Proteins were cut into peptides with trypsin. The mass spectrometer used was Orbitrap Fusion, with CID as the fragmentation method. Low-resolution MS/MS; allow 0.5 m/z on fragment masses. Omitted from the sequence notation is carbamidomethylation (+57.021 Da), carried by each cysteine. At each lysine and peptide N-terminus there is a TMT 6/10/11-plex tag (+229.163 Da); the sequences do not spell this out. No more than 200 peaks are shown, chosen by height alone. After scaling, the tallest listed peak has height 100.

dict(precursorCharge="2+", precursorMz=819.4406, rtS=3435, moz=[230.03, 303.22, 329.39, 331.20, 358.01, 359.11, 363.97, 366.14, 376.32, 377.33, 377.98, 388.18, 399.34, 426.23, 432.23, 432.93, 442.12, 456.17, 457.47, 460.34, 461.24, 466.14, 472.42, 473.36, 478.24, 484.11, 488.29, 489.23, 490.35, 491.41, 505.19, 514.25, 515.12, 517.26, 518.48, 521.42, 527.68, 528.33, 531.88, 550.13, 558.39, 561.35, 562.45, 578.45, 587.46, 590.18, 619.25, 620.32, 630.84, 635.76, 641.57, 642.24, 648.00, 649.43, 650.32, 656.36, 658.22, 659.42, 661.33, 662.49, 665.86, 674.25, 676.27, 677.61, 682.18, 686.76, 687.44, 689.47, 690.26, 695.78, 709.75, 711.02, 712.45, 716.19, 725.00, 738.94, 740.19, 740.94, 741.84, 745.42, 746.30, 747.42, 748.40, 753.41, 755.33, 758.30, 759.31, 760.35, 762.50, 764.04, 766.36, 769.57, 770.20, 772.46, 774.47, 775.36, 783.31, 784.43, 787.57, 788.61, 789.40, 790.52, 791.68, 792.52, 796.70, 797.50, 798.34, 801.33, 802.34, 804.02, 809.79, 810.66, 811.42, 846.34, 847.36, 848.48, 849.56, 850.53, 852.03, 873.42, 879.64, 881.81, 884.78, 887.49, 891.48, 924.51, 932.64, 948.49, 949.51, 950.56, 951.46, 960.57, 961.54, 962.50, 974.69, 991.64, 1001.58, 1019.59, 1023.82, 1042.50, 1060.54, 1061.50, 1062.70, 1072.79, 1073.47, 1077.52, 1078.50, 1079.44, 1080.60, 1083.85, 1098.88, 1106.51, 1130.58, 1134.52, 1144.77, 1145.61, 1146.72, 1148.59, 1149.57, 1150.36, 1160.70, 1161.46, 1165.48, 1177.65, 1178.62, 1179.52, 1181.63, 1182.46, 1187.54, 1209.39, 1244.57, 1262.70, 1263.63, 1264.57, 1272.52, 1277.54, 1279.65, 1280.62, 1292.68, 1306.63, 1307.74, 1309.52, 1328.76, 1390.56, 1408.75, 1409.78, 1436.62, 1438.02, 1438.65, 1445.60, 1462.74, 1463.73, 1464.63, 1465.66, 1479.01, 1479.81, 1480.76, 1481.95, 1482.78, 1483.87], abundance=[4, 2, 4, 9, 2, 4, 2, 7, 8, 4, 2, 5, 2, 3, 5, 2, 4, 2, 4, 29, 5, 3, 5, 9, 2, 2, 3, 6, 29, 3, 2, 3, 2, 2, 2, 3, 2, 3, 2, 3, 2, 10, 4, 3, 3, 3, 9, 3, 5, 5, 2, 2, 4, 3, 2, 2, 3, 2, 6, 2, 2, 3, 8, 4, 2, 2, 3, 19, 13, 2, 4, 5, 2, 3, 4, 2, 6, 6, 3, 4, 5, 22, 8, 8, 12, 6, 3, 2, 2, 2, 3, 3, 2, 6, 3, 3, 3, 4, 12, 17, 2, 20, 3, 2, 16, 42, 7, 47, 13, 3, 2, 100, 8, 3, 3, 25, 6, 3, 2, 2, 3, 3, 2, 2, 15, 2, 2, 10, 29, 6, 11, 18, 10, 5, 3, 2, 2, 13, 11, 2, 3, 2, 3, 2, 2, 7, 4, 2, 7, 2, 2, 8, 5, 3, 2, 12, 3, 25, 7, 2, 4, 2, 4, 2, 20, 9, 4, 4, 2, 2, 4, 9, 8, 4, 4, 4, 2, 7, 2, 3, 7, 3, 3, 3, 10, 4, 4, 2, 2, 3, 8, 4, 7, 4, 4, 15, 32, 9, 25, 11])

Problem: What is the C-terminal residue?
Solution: It is lysine (K).

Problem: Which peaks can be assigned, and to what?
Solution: 303.22 [a1+] | 331.20 [b1+] | 376.32 [y1+] | 460.34 [b2+] | 461.24 [b2+ M+1] | 473.36 [y2-NH3+] | 490.35 [y2+] | 491.41 [y2+ M+1] | 561.35 [b3+] | 562.45 [b3+ M+1] | 619.25 [y3+] | 620.32 [y3+ M+1] | 689.47 [b4+] | 747.42 [y5+] | 748.40 [y5+ M+1] | 772.46 [b5-H2O+] | 790.52 [b5+] | 791.68 [b5+ M+1] | 810.66 [precursor-H2O++] | 848.48 [y6+] | 849.56 [y6+ M+1] | 873.42 [b6-H2O+] | 891.48 [b6+] | 948.49 [b7+] | 949.51 [y7+] | 950.56 [y7+ M+1] | 1001.58 [b8-H2O+] | 1019.59 [b8+] | 1060.54 [y8-NH3+] | 1061.50 [y8-NH3+ M+1] | 1130.58 [b9-H2O+] | 1148.59 [b9+] | 1149.57 [b9+ M+1] | 1178.62 [y9+] | 1179.52 [y9+ M+1] | 1244.57 [b10-H2O+] | 1262.70 [b10+] | 1263.63 [b10+ M+1] | 1307.74 [y10+]

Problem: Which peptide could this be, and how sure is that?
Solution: TETQTTGAENK (secure)